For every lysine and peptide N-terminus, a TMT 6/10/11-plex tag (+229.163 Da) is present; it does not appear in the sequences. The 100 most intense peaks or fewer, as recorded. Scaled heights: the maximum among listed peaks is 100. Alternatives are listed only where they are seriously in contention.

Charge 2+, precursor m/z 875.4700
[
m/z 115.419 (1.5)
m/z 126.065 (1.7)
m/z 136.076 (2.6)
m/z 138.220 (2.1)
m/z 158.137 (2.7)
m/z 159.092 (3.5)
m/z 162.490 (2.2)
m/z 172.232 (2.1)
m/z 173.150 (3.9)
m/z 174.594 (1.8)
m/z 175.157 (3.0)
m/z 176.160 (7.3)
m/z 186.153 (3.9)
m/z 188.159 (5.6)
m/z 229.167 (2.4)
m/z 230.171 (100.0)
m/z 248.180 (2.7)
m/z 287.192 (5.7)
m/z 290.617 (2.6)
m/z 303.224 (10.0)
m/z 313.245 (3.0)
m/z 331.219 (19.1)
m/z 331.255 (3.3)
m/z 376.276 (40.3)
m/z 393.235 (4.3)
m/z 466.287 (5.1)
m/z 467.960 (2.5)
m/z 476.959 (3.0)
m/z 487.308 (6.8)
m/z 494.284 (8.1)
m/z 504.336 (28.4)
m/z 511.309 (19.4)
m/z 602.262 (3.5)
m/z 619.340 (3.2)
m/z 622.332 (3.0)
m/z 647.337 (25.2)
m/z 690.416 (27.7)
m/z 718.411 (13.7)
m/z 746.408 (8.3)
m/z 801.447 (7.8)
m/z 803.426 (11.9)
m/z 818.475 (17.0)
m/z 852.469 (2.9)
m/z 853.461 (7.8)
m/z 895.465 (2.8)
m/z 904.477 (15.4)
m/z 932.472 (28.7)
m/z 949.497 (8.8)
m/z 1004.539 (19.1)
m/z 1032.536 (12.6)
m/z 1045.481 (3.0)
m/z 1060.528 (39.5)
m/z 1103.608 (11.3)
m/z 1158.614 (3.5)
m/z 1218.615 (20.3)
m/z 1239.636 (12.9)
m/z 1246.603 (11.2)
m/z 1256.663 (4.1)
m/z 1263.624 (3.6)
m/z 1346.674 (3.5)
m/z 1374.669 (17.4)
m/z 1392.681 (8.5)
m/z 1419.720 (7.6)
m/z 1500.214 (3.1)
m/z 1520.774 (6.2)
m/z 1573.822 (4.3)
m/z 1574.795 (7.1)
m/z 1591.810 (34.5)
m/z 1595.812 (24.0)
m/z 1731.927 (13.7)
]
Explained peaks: 136.08: imm Y, 159.09: imm W, 230.17: tag ion, 303.22: a1, 331.22: b1, 376.28: y1, 466.29: a2, 487.31: y2-NH3, 494.28: b2, 504.34: y2, 619.34: a3, 647.34: b3, 690.42: y3, 718.41: a4, 746.41: b4, 801.45: y4-NH3, 803.43: b5, 818.48: y4, 904.48: a6, 932.47: b6, 1004.54: y6, 1032.54: a7, 1060.53: b7, 1103.61: y7, 1218.62: a8, 1239.64: y8-NH3, 1246.60: b8, 1256.66: y8, 1346.67: a9, 1374.67: b9, 1419.72: y9
First choice: TYH(ox)VGEQWQK (confidence 0.90)
PTMs: oxidation on H3
Elemental formula: C74[13C]8H122N18[15N]2O22
Calculated monoisotopic mass: 1748.9252 Da
Mass error: +0.2 ppm
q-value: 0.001
Order not shown by the fragments: none

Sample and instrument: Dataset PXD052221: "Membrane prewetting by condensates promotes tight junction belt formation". Sample source (organism): Canis lupus familiaris. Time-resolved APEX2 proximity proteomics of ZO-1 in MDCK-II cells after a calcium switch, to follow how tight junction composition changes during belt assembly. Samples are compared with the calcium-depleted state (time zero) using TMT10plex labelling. The sample: strain: MDCK-II. Proteins were proteolysed with trypsin. Data acquired on Orbitrap Fusion Lumos.